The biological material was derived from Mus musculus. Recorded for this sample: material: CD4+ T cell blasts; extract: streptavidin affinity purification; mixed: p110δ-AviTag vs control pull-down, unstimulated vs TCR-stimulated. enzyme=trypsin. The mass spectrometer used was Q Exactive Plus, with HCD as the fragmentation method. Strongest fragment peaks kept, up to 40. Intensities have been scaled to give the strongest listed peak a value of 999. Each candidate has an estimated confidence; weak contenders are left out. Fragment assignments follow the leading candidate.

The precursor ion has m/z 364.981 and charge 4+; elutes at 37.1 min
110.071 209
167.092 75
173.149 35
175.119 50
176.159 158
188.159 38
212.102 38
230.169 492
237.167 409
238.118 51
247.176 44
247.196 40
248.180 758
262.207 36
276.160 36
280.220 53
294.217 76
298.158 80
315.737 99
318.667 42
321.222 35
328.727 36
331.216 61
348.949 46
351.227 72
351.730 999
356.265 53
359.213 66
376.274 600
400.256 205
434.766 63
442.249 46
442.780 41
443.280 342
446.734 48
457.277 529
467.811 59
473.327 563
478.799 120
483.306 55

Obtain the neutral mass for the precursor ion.
1455.895 Da, the result of (m/z minus 1.00728) times 4.

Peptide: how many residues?
Peptide length = 7 residues.

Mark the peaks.
internal PN = 212.102; tag ion = 230.169; y2^2+ = 237.167; b1^2+ = 294.217; b2^2+ = 351.730; y1 = 376.274; b3^2+ = 400.256; b4^2+ = 457.277; y2 = 473.327

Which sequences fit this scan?
[TMT6plex]-K[TMT6plex]DPNAPK[TMT6plex] (confidence 0.99)

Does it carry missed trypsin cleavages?
1, C-terminal to K1.